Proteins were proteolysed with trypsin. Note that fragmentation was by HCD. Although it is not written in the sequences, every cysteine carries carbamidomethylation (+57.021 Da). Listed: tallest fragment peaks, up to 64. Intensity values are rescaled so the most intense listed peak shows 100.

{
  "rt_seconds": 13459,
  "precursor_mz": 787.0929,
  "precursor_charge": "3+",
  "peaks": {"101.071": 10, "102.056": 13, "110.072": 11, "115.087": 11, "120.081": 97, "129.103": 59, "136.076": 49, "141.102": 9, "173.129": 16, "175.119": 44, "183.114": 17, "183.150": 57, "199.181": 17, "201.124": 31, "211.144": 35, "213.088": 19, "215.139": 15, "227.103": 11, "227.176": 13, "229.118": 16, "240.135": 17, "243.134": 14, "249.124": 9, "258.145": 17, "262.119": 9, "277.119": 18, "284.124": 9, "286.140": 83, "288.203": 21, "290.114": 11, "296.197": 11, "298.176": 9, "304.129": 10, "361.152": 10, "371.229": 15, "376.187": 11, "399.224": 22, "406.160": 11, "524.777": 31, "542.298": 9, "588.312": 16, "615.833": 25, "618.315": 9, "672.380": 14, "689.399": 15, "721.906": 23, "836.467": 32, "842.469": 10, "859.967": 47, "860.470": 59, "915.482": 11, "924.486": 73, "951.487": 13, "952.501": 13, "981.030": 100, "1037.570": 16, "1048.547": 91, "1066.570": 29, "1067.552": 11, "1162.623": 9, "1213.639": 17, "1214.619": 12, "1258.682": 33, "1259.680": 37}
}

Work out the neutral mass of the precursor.
2358.257 Da, i.e. (m/z − 1.00728) × 3.

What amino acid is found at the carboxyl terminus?
R, that is, arginine.

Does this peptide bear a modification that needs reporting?
No reportable modification.

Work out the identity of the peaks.
immonium Q at 101.071 | immonium E at 102.056 | immonium F at 120.081 | y1 at 175.119 | int. IP-CO at 183.150 | int. LI-CO at 199.181 | int. DL-CO at 201.124 | int. IP at 211.144 | int. IE-CO at 215.139 | int. PE at 227.103 | int. LI at 227.176 | int. DL at 229.118 | int. IE at 243.134 | int. EF-CO at 249.124 | a3 at 258.145 | int. EF at 277.119 | b3 at 286.140 | a4 at 371.229 | int. FEV at 376.187 | b4 at 399.224 | int. EFE at 406.160 | y9²⁺ at 542.298 | y5 at 588.312 | y10²⁺ at 615.833 | y11²⁺ at 672.380 | y12²⁺ at 721.906 | y14²⁺ at 859.967 | y14²⁺ iso1 at 860.470 | y15-H2O²⁺ at 915.482 | y15²⁺ at 924.486 | y16²⁺ at 981.030 | y17²⁺ at 1037.570 | y9-NH3 at 1066.570 | y10-NH3 at 1213.639 | b11-H2O at 1258.682 | b11-H2O iso1 at 1259.680

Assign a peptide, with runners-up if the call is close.
1) GDLIIEFEVIFPERIPQTSR	99%

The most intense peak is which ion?
What appears at m/z 981.030 is y16²⁺, namely the last 16 residues (IEFEVIFPERIPQTSR), charge 2+.

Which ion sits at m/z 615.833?
m/z: 615.833 | Ion: y10²⁺ | Description: the last 10 residues (FPERIPQTSR), charge 2+

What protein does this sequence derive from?
DnaJ homolog subfamily B member 1 (DNAJB1, P25685), residues 312 to 331.